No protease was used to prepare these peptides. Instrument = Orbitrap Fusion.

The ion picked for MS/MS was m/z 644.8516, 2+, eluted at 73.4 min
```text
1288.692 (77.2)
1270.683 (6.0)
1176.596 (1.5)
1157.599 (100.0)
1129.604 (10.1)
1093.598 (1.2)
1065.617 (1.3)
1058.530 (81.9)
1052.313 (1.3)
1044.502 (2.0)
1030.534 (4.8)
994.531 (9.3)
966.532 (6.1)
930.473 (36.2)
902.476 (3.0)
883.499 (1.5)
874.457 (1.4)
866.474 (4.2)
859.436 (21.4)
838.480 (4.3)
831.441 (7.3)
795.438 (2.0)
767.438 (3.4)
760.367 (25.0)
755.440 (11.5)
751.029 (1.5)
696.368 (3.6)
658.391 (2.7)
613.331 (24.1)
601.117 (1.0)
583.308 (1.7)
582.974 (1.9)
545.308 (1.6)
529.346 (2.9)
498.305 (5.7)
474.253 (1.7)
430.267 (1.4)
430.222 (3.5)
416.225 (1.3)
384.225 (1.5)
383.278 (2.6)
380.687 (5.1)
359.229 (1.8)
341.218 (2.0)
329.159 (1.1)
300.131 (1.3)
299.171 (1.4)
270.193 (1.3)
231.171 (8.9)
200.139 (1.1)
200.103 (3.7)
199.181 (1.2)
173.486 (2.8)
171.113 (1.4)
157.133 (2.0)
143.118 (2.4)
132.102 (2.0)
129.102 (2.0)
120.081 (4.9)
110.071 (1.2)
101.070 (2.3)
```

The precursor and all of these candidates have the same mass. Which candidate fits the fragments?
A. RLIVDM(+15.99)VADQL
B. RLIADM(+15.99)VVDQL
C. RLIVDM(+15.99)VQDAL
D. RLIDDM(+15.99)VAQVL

Option D. Ion types: b and y; matched: 4 for A, 5 for B, 4 for C and 15 for D.

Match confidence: very high, 99%
Peak labels: imm. Q at 101.07 | y1 at 132.10 | internal VA-28 at 143.12 | internal VA at 171.11 | internal AQ at 200.10 | y2 at 231.17 | b2 at 270.19 | internal VAQ at 299.17 | y3-18 at 341.22 | y3 at 359.23 | b6^2 at 380.69 | b3 at 383.28 | b7^2 at 430.22 | y4 at 430.27 | b4 at 498.31 | b5 at 613.33 | b6-64 at 696.37 | b6 at 760.37 | b7-64 at 795.44 | a7 at 831.44 | b7 at 859.44 | b8-64 at 866.47 | a8 at 902.48 | b8 at 930.47 | b9-64 at 994.53 | a9 at 1030.53 | b9 at 1058.53 | b10-64 at 1093.60 | a10 at 1129.60 | b10 at 1157.60 | prec at 1288.69